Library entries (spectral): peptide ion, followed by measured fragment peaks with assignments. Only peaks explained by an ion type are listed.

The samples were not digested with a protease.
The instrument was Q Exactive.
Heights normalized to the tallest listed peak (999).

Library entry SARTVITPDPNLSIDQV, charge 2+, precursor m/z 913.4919
173.129 80 internal TV-CO
183.113 63 internal TV-H2O
201.124 63 internal TV
212.103 187 internal PN
228.134 179 y2-H2O
244.093 285 internal DQ
246.145 114 y2
315.178 24 b3
316.151 28 internal SID
325.187 99 internal PNL
327.130 167 internal DPN
344.146 160 y3-NH3
357.177 39 internal IDQ
361.172 101 y3
412.218 88 internal PNLS
424.182 87 internal PDPN
440.214 80 internal DPNL
487.299 27 a5
515.294 82 b5
537.267 72 internal PDPNL
543.275 26 y5-H2O
576.799 34 b11++
600.381 128 a6
628.378 471 b6
633.346 112 b12++
640.333 35 internal PNLSID
668.355 37 b13-NH3++
676.861 25 b13++
701.431 59 a7
711.412 111 b7-H2O
729.426 527 b7
885.463 66 y8
941.506 999 b9
1097.546 80 y10
1152.601 164 b11
1237.693 200 a12
1265.692 172 b12
1334.705 108 b13-H2O
1352.722 117 b13
1437.813 127 a14
1465.803 108 b14
1580.823 137 b15
Estimated confidence: 0.99

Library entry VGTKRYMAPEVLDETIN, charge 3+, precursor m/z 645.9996
157.098 41 b2
199.108 199 internal PE-CO
217.082 87 internal DE-CO
227.103 509 internal PE
229.119 267 y2-NH3
245.077 184 internal DE
246.145 258 y2
298.140 103 internal APE
326.171 414 internal PEV
328.114 309 internal DET-H2O
346.125 137 internal DET
439.256 104 internal PEVL
554.283 175 internal PEVLD
567.293 385 b10++
616.827 847 b11++
673.370 608 b12++
683.325 99 internal PEVLDE
721.880 89 b13-H2O++
730.883 999 b13++
795.406 335 b14++
836.448 277 b7
836.923 534 b15-H2O++
845.929 230 b15++
879.487 194 a8
907.484 665 b8
1105.578 68 a10
1133.579 456 b10
1204.654 88 a11
1232.646 394 b11
1317.741 43 a12
1345.735 175 b12
1673.839 83 b15-NH3
Estimated confidence: 0.99

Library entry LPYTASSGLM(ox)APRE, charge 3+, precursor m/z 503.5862
173.093 28 internal TA
183.150 79 a2
201.111 114 y3++
211.144 69 b2
233.129 122 internal PY-CO
254.161 67 internal PR
261.124 102 internal PY
278.148 243 y5-CH4SO++
287.135 61 y2-NH3
304.162 34 y2
310.146 30 y5++
344.161 184 internal PYT-H2O
362.171 134 internal PYT
374.208 59 b3
384.188 204 y3-NH3
401.215 637 y3
433.209 77 internal PYTA
455.225 33 y4-NH3
457.245 64 b4-H2O
472.252 999 y4
475.255 86 b4
482.237 87 y9++
546.293 60 b5
555.289 713 y5-CH4SO
619.288 841 y5
668.373 84 y6-CH4SO
702.347 60 b7-H2O
732.375 85 y6
749.384 72 a8
759.369 204 b8-H2O
777.379 264 b8
812.422 31 y8-CH4SO
890.463 100 b9
899.463 33 y9-CH4SO
Estimated confidence: 0.99

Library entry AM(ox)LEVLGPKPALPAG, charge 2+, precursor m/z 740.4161
141.102 184 internal PA-CO
147.077 60 y2
155.082 67 b2-CH4SO
169.097 362 internal PA
219.080 376 b2
226.155 187 internal PK
243.134 72 internal LE
244.129 999 y3
261.127 51 internal M(ox)L
268.166 36 b3-CH4SO
282.181 130 internal PAL
332.164 183 b3
342.203 92 internal LEV
357.214 52 y4
390.169 43 internal M(ox)LE
396.262 40 internal LGPK
397.209 60 b4-CH4SO
410.278 43 internal KPAL
433.212 55 a4
461.207 214 b4
489.238 37 internal M(ox)LEV
496.277 66 b5-CH4SO
507.330 211 internal PKPAL
525.305 187 y6
532.281 50 a5
542.265 32 b5-H2O
560.276 108 b5
609.361 76 b6-CH4SO
666.383 40 b7-CH4SO
673.363 51 b6
730.381 41 b7
750.452 104 y8
807.473 301 y9
920.559 211 y10
1019.626 139 y11
1148.668 70 y12
1172.704 115 b12-CH4SO
1208.712 47 a12
1236.707 131 b12
1261.754 107 y13
Estimated confidence: 0.99